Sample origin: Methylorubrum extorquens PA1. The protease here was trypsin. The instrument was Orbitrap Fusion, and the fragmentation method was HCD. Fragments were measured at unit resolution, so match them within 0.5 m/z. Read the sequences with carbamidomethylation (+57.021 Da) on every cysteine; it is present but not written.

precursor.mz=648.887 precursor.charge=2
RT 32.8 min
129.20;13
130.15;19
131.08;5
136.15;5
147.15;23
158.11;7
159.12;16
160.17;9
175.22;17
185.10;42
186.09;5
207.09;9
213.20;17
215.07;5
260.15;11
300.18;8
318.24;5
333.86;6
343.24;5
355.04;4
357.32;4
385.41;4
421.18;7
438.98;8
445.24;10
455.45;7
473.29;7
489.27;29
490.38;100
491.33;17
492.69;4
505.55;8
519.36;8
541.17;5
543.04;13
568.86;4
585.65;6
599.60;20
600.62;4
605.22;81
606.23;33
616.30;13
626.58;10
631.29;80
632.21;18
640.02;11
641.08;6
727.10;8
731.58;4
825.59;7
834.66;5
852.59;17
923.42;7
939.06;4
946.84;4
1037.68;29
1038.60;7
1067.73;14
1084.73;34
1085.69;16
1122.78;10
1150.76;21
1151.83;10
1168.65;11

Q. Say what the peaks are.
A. 147.15 [y1+] | 260.15 [y2+] | 445.24 [y4+] | 1084.73 [y10+] | 543.04 [y10++] | 599.60 [y11++] | 213.20 [b2+] | 300.18 [b3+] | 626.58 [b6+] | 852.59 [b8+] | 1037.68 [b10+] | 519.36 [b10++] | 1150.76 [b11+] | 129.20 [y1-H2O+] | 130.15 [y1-NH3+] | 490.38 [y9-H2O++] | 1067.73 [y10-NH3+] | 834.66 [b8-H2O+] | 185.10 [a2+] | 1122.78 [a11+] | 640.02 [precursor-H2O++] | 1038.60 [b10+ 13C] | 1085.69 [y10+ 13C] | 1151.83 [b11+ 13C]

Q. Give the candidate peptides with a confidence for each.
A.
1. VISGIRPEANLK	confident

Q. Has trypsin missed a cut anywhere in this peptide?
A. There are none.